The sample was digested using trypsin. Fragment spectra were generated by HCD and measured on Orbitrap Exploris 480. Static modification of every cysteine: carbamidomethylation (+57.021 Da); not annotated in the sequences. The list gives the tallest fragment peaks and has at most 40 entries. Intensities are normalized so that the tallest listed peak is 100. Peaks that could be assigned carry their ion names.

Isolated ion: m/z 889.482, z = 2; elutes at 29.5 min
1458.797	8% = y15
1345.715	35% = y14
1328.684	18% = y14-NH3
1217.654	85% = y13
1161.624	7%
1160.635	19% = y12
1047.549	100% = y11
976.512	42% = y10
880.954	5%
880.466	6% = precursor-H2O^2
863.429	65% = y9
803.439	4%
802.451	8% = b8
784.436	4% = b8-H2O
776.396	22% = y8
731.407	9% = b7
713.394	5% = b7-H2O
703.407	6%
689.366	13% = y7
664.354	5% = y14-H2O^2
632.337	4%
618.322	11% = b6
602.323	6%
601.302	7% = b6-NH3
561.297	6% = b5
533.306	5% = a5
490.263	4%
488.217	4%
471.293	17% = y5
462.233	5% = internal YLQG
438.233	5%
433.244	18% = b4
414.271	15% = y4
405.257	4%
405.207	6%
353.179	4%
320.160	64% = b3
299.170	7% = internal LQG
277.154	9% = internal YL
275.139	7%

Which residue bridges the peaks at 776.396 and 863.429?
The separation is 87.033, consistent with serine (S) at residue mass 87.032.

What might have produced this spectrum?
GVYLQGIAISSSMGPGIK
Conf.: 99%